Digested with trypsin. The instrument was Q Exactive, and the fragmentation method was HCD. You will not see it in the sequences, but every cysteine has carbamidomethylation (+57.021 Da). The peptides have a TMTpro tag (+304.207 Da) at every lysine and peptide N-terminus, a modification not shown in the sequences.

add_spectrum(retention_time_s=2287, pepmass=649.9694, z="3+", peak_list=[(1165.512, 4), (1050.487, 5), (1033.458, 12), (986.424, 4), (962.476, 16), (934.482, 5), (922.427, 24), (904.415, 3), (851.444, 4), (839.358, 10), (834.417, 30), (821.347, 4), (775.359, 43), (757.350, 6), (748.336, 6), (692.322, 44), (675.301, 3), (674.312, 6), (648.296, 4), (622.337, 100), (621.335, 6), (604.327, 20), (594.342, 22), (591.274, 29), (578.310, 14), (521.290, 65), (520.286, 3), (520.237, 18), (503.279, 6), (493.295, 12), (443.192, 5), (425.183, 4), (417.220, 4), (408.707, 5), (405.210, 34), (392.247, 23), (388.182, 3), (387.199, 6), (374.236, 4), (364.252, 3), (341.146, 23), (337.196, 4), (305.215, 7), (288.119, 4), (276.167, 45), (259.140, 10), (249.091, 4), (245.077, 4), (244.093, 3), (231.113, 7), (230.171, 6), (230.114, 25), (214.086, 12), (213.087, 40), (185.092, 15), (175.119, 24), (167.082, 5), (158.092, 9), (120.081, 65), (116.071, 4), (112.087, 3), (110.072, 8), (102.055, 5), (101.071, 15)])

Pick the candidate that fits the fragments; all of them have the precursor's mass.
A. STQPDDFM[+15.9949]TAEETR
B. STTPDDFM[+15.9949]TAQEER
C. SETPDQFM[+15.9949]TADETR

SETPDQFM[+15.9949]TADETR (C). Totals of matched b and y ions: 5 for A, 4 for B and 13 for C.

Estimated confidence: 99%
Labelled peaks:
175.119: y1
276.167: y2
405.210: y3
520.237: y4
591.274: y5
692.322: y6
839.358: y7
986.424: y8
392.247: b1
521.290: b2
622.337: b3
834.417: b5
962.476: b6
158.092: y1-NH3
259.140: y2-NH3
387.199: y3-H2O
388.182: y3-NH3
674.312: y6-H2O
675.301: y6-NH3
775.359: y7-CH4SO
821.347: y7-H2O
922.427: y8-CH4SO
1050.487: y9-CH4SO
1165.512: y10-CH4SO
503.279: b2-H2O
604.327: b3-H2O
364.252: a1
493.295: a2
594.342: a3
934.482: a6
185.092: internal-PD-CO
213.087: internal-PD
244.093: internal-DQ
245.077: internal-DE
249.091: internal-M[+15.9949]T
288.119: internal-TAD
341.146: internal-PDQ
101.071: Q immonium
102.055: E immonium
112.087: R-NH3 immonium
120.081: F immonium
305.215: whole tag